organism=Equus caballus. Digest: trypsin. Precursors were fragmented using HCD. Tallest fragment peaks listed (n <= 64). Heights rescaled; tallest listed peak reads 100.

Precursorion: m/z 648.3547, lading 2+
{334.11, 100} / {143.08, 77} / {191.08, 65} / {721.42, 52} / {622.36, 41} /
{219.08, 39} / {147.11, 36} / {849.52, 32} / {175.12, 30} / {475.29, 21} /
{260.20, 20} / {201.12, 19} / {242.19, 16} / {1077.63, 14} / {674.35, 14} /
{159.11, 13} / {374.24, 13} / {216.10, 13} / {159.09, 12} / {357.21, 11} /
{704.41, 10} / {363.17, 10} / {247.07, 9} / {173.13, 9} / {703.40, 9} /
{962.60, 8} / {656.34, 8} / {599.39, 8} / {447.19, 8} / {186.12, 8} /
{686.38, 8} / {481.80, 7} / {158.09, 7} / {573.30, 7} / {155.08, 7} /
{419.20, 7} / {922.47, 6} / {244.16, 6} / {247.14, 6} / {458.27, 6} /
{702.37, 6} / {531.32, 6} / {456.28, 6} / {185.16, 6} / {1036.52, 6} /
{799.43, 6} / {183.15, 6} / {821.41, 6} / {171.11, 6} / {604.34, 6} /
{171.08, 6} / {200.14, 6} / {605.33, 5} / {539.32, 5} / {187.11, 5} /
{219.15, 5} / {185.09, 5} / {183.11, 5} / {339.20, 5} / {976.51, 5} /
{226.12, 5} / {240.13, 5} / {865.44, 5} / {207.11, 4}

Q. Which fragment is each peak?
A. y1 +K (147.11), y2 +L (260.20), y3 +N (374.24), y4 +T (475.29), y5 +F (622.36), y6 +V (721.42), y7 +K (849.52), y8 +L (962.60), y8²⁺ (481.80), y9 +D (1077.63), y9²⁺ (539.32), b2 +SM (219.08), b3 +D (334.11), b4 +L (447.19), b6 +KV (674.35), b7 +F (821.41), b8 +T (922.47), b9 +N (1036.52), y2-H2O (242.19), y3-NH3 (357.21), y4-NH3 (458.27), y5-H2O (604.34), y5-NH3 (605.33), b6-H2O (656.34), a2 (191.08), a4 (419.20), int TN (216.10), int VF-CO (219.15), int MD (247.07), int VF (247.14), int FTN (363.17), int DLKV (456.28)

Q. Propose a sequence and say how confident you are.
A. SMDLKVFTNLK
Certainty: 99%

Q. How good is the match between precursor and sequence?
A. theoretical_mz=648.3550; error=-0.5 ppm.